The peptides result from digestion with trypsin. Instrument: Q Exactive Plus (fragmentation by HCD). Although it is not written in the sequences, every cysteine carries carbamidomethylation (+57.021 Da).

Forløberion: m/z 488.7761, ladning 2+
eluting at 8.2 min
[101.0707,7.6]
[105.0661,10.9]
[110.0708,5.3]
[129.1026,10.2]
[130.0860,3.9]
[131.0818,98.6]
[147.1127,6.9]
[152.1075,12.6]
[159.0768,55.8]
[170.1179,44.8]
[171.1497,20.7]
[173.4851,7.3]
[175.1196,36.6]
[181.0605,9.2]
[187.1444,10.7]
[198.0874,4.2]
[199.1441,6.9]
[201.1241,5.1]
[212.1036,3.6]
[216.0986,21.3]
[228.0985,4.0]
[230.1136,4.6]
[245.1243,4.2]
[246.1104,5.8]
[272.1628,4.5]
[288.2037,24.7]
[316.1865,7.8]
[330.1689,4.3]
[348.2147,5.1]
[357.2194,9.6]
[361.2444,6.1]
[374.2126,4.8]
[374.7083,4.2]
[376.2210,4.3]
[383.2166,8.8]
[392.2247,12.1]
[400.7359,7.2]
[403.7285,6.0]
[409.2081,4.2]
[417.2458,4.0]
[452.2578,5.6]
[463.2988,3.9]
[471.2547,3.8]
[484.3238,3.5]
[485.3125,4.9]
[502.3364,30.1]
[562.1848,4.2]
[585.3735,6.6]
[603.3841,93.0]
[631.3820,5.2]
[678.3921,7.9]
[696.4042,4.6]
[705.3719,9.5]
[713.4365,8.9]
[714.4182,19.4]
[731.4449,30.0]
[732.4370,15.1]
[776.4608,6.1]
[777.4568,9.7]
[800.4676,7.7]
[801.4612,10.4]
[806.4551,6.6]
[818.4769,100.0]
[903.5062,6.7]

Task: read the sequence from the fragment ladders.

Neutral mass 975.538 Da (precursor m/z 488.7761, 2+).

Reading the y ions from the C-terminus, with water plus a proton (19.018) as the start:
y1 175.1196: +156.1018 = R
y2 288.2037: +113.0841 = L/I
y(n) 502.3364: +214.1327 = a gap (could be L/I + T, in either order)
y(n) 603.3841: +101.0477 = T
y(n) 731.4449: +128.0608 = Q
y(n) 818.4769: +87.0320 = S
The whole peptide (MH+) lies 158.07 above the last y ion, matching a gap (could be A + S, or G + T, in either order)

b ladder, starting at 1.007 for a proton, read from the N-terminus:
b2 159.0768: +158.0695 = a gap (could be A + S, or G + T, in either order)
b3 246.1104: +87.0336 = S

Result: [158.0695]SQT[214.1327]LR, incomplete where a mass is shown. L = Leu or Ile.

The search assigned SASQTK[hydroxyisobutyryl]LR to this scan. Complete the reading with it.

The gap of 158.0695 is SA, calculated 158.069.
The gap of 214.1327 is K[hydroxyisobutyryl], calculated 214.132.
Calculated mass 975.535 Da; observed 975.538 Da.

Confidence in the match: 0.90
Peak identities: y(6) 818.4769, a(2) 131.0818, y(4) 603.3841, b(2) 159.0768, y(1) 175.1196, y(3) 502.3364, y(5) 731.4449, y(2) 288.2037, internal SQ 216.0986, y(5)-NH3 714.4182, y(5)-H2O 2+ 357.2194, y(5)-H2O 713.4365, internal TK[hydroxyisobutyryl] 316.1865, y(6)-H2O 800.4676, imm(Q) 101.0707, y(6)-H2O 2+ 400.7359, y(4)-H2O 585.3735, b(3) 246.1104, y(3)-NH3 485.3125, internal QT 230.1136, internal SQ-H2O 198.0874, b(3)-H2O 228.0985, internal QT-H2O 212.1036, y(3)-H2O 484.3238